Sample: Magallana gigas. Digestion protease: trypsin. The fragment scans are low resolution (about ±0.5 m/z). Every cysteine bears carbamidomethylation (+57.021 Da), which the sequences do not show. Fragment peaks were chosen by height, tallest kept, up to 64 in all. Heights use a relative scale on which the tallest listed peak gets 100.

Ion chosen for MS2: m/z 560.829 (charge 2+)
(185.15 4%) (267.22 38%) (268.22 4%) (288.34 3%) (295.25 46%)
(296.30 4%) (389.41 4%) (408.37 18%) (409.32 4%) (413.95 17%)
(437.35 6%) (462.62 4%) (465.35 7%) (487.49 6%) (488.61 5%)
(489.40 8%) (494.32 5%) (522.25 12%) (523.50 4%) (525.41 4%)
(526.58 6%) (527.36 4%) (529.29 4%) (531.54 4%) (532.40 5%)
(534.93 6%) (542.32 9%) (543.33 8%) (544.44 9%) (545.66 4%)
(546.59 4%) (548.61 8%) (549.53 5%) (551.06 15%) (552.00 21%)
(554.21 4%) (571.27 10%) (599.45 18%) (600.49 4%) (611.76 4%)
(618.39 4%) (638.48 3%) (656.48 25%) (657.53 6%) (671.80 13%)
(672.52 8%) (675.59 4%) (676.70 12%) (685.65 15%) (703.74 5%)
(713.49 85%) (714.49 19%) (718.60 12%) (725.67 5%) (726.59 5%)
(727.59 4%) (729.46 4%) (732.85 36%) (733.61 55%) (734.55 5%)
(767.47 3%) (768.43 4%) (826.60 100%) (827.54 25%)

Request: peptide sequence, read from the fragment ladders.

Converting the precursor at m/z 560.829 (2+) to neutral mass gives 1119.643 Da.

y ladder, read from the C-terminal end, beginning with water plus a proton (19.018):
y2 288.34: +269.32 = possibly L/I + R
y3 389.41: +101.07 = T
y5 599.45: +210.04 = possibly L/I + P
y6 656.48: +57.03 = G
y7 713.49: +57.01 = G
y8 826.60: +113.11 = L/I
From the end of the y ladder to the whole peptide (MH+): 294.05 = possibly F + F, or F + M(+15.99), or M + Y, or M(+15.99) + M(+15.99)

b ions: N-terminus first, starting mass one proton (1.007):
b2 295.25: +294.24 = possibly F + F, or F + M(+15.99), or M + Y, or M(+15.99) + M(+15.99)
b3 408.37: +113.12 = L/I
b4 465.35: +56.98 = G
b5 522.25: +56.90 = G

Together the steps give [294.24]LGG[210.04]T[269.32], with each open stretch written as its mass. Mass does not tell L from I, so L stands for either.

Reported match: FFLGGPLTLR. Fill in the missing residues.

FF weighs 294.137, for the gap of 294.24.
PL weighs 210.137, for the gap of 210.04.
LR weighs 269.185, for the gap of 269.32.
The peptide's calculated mass is 1119.644 Da.

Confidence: firm, 99%
Fragment matches:
mz,ion
288.34,y2
389.41,y3
599.45,y5
656.48,y6
713.49,y7
826.60,y8
413.95,y8 2+
295.25,b2
408.37,b3
465.35,b4
522.25,b5
638.48,y6-H2O
267.22,a2
437.35,a4
494.32,a5
552.00,precursor-H2O 2+
409.32,b3 isotope
600.49,y5 isotope
657.53,y6 isotope
827.54,y8 isotope